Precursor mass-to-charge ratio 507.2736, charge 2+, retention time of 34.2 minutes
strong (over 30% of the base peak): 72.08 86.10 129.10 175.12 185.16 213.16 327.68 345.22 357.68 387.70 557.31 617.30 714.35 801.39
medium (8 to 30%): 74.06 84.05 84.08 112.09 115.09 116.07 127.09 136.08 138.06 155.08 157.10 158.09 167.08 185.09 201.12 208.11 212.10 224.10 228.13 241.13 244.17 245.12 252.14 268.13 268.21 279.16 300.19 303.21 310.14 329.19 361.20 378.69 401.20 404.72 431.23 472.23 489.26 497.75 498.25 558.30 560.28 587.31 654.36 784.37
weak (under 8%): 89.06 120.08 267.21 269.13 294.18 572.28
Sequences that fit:
  VLSPGEQQR, almost certain, 99%
Formula: C42H72N14O15 | Calculated mass: 1012.5302 Da | Matched intensity: 54% | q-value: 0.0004 | Neutral mass: 1012.533 Da | Residues whose order the peaks leave open: V1-L2
Explained peaks:
- 86.10: imm(L/I)
- 185.16: a2
- 72.08: imm(V)
- 357.68: y6(2+)
- 175.12: y1
- 714.35: y6
- 213.16: b2
- 801.39: y7
- 617.30: y5
- 155.08: internal PG
- 127.09: internal PG-CO
- 84.05: imm(E-H2O)
- 157.10: internal SP-CO
- 112.09: imm(R-NH3)
- 401.20: y7(2+)
- 201.12: internal LS
- 158.09: y1-NH3
- 431.23: y3
- 560.28: y4
- 185.09: internal SP
- 167.08: internal SP-H2O
- 300.19: b3

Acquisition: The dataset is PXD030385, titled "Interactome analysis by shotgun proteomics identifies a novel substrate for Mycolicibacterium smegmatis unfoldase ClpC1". Organism of origin: Mycolicibacterium smegmatis MC2 155. Conditions of this sample: strain: MC2155; treatment: anti-FLAG co-immunoprecipitation. Proteins were digested with trypsin. Instrument = Q Exactive.